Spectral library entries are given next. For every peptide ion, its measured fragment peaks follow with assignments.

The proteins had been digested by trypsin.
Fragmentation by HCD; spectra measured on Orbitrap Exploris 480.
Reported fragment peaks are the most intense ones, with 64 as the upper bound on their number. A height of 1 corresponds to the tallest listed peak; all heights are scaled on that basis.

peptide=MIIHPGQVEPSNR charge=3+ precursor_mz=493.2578
[110.071,0.60] <imm. H>
[120.081,0.11]
[129.102,0.20]
[130.086,0.07]
[136.076,0.09]
[143.118,0.12]
[147.092,0.12]
[147.113,0.13]
[155.118,0.04]
[157.133,0.06]
[166.061,0.10]
[172.115,0.14]
[175.119,0.18] <y1>
[183.149,0.05]
[195.088,0.09]
[200.139,0.06]
[217.137,0.41] <a2>
[219.116,0.13]
[223.155,0.08] <internal IH-CO>
[234.124,0.09]
[235.118,0.05] <internal HP>
[237.127,0.12] <y4²⁺>
[245.132,0.08] <b2>
[245.186,0.04]
[251.151,0.19] <internal IH>
[283.140,0.08] <internal PGQ>
[314.136,0.04] <internal EPS>
[321.695,0.05]
[357.214,0.09]
[364.234,0.09] <internal IIH>
[371.211,0.14]
[376.194,0.11] <y3>
[378.237,0.04]
[389.208,0.04] <b7²⁺>
[413.756,0.12]
[425.262,0.05]
[427.753,0.13]
[455.236,0.04] <y4-H2O>
[456.219,0.08] <y4-NH3>
[460.241,0.04]
[464.721,0.10]
[467.280,0.04]
[473.246,1.00] <y4>
[505.287,0.05]
[511.251,0.04] <internal PGQVE>
[533.282,0.04]
[546.301,0.06]
[551.773,0.06] <y10-H2O²⁺>
[560.778,0.04] <y10²⁺>
[578.304,0.11]
[584.277,0.06] <y5-H2O>
[602.289,0.16] <y5>
[659.375,0.07]
[701.354,0.09] <y6>
[738.414,0.09]
[741.360,0.19]
[749.413,0.04] <a7>
[759.390,0.05] <b7-H2O>
[777.407,0.26] <b7>
[850.419,0.05]
[876.474,0.09] <b8>
[886.437,0.06] <y8>
[966.466,0.06] <y9-NH3>
[983.490,0.40] <y9>
Chance of being right: 0.99

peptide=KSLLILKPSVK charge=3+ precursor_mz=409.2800
[110.071,0.04]
[120.081,0.03]
[129.102,1.00] <y1-H2O>
[130.086,0.21] <y1-NH3>
[143.118,0.03]
[147.113,0.23] <y1>
[165.100,0.02]
[167.082,0.06] <internal PS-H2O>
[171.113,0.03]
[173.128,0.23] <internal SL-CO>
[175.119,0.05]
[185.092,0.07] <internal PS>
[197.165,0.04]
[199.108,0.03] <b2-NH3>
[199.180,0.11] <internal LL-CO>
[201.123,0.17] <internal SL>
[215.637,0.08] <y4²⁺>
[226.155,0.02] <internal KP>
[227.176,0.07] <internal LL>
[242.187,0.07] <internal LK>
[246.182,0.09] <y2>
[266.150,0.09] <internal PSV-H2O>
[269.186,0.02]
[284.160,0.08] <internal PSV>
[294.181,0.05]
[302.171,0.03]
[312.192,0.10] <b3-NH3>
[313.191,0.02]
[314.208,0.15] <internal SLL>
[315.205,0.03] <y3-H2O>
[324.191,0.02]
[329.218,0.04] <b3>
[333.213,0.09] <y3>
[336.226,0.02] <y6²⁺>
[340.259,0.05] <internal LLI>
[343.197,0.03]
[392.768,0.05] <y7²⁺>
[394.244,0.02]
[397.280,0.07]
[403.604,0.07] <p-NH3³⁺>
[412.255,0.11] <y4-H2O>
[414.307,0.05] <a4>
[424.291,0.04] <b4-H2O>
[425.275,0.20] <b4-NH3>
[427.292,0.05] <internal SLLI>
[430.266,0.68] <y4>
[442.302,0.15] <b4>
[449.310,0.07] <y8²⁺>
[505.852,0.02] <y9²⁺>
[510.364,0.03]
[527.390,0.06] <a5>
[537.378,0.02] <b5-H2O>
[538.359,0.10] <b5-NH3>
[540.357,0.03] <b10²⁺>
[549.367,0.07] <y10²⁺>
[555.386,0.10] <b5>
[558.360,0.17] <y5>
[638.423,0.02]
[640.475,0.03] <a6>
[668.471,0.04] <b6>
[671.445,0.23] <y6>
[751.509,0.02]
[784.527,0.13] <y7>
[897.613,0.09] <y8>
Chance of being right: 0.99